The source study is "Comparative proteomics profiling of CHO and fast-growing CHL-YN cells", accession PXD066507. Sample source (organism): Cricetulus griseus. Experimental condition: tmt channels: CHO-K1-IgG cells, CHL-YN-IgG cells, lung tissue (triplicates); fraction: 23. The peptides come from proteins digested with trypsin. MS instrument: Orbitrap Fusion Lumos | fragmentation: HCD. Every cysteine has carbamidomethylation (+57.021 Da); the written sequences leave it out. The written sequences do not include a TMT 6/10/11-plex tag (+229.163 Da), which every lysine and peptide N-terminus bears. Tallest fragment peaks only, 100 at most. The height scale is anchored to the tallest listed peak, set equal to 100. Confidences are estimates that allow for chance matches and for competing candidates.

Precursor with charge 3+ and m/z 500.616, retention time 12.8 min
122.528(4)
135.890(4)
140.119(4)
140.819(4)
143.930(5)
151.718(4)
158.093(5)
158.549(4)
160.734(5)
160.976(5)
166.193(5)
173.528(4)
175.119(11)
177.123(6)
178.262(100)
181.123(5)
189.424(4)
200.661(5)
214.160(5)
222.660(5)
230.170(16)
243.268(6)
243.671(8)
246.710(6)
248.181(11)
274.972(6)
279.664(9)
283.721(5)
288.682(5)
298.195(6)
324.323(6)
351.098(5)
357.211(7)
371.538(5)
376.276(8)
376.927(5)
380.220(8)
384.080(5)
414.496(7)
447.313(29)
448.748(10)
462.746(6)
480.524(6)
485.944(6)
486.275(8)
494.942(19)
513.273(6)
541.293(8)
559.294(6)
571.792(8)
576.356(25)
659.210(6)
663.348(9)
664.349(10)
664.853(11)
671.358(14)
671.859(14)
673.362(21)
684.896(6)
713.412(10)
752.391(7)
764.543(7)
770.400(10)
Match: GRDQTHEAK (0.98)
Mods: only the fixed ones; Bond coverage: 5 of 8; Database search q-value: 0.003; Measured neutral mass: 1498.826 Da
Peak assignments: tag ion (230.170), b3^2+ (279.664), y3^2+ (288.682), y4^2+ (357.211), y1 (376.276), y2 (447.313), b6^2+ (462.746), p-NH3^3+ (494.942), b3-NH3 (541.293), y3 (576.356), y4 (713.412), b5-NH3 (770.400)